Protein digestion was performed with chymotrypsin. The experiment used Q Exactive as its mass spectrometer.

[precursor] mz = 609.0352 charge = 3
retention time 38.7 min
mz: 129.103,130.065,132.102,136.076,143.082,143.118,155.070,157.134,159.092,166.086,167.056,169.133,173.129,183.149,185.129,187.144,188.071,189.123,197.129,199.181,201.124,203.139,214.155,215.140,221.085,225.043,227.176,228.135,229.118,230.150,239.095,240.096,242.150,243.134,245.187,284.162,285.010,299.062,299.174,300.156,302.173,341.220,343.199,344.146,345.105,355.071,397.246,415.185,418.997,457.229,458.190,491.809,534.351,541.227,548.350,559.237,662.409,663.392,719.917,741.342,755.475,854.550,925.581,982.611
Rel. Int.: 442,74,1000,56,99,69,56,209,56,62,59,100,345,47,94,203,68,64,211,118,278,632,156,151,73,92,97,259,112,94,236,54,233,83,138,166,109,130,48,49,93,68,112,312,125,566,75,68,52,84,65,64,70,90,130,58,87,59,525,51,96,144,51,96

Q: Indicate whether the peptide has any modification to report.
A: No, none.

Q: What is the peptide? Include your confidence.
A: AGITKKGVVQILDDLAAL
ID confidence: almost certain
Competing matches: none

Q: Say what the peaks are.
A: 132.102: y1, 203.139: y2, 719.917: b14(2+), 344.146: internal LDD, 242.150: b3, 214.155: a3, 854.550: b9, 548.350: b11(2+), 343.199: b4, 755.475: b8, 982.611: b10, 185.129: y2-H2O, 662.409: b13(2+), 457.229: internal ILDD, 341.220: internal VQI, 415.185: internal DDLA, 491.809: b10(2+), 300.156: internal DLA

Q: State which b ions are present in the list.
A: b3, b4, b8, b9, b10, b11, b13 and b14.

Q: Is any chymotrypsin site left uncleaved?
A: missed=2; after L12 and L15.

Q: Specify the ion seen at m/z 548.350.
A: It is b11(2+) at m/z 548.350: the first 11 residues (AGITKKGVVQI), charge 2+.

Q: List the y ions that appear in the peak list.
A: y1 and y2.